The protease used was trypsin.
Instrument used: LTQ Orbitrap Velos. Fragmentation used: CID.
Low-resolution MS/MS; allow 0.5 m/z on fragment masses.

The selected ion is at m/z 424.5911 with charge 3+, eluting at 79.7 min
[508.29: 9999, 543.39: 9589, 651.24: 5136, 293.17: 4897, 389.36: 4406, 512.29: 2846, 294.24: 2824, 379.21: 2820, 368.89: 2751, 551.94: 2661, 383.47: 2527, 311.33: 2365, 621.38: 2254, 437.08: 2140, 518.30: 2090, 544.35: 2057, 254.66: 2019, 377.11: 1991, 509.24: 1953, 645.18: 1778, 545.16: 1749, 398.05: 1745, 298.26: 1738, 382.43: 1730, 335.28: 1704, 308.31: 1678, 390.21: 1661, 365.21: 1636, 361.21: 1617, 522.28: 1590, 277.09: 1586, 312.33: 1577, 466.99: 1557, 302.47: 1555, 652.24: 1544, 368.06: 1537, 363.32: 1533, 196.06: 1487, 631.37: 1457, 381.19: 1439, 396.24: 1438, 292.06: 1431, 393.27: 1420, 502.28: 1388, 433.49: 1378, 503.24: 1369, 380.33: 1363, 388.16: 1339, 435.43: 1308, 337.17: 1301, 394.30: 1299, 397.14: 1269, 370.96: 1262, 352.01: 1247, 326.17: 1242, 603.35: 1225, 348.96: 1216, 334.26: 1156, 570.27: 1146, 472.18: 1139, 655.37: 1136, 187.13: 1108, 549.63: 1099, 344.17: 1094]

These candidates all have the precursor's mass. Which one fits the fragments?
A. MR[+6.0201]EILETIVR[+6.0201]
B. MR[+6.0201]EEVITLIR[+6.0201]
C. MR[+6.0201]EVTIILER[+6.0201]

Answer: B, MR[+6.0201]EEVITLIR[+6.0201]. Matched fragment ions of the b and y series: 5 for A, 12 for B and 4 for C.

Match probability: 85%
Assignments:
| m/z | ion |
|---|---|
| 508.29 | y4 |
| 621.38 | y5 |
| 311.33 | y5(2+) |
| 651.24 | b5 |
| 326.17 | b5(2+) |
| 509.24 | y4 iso1 |
| 652.24 | b5 iso1 |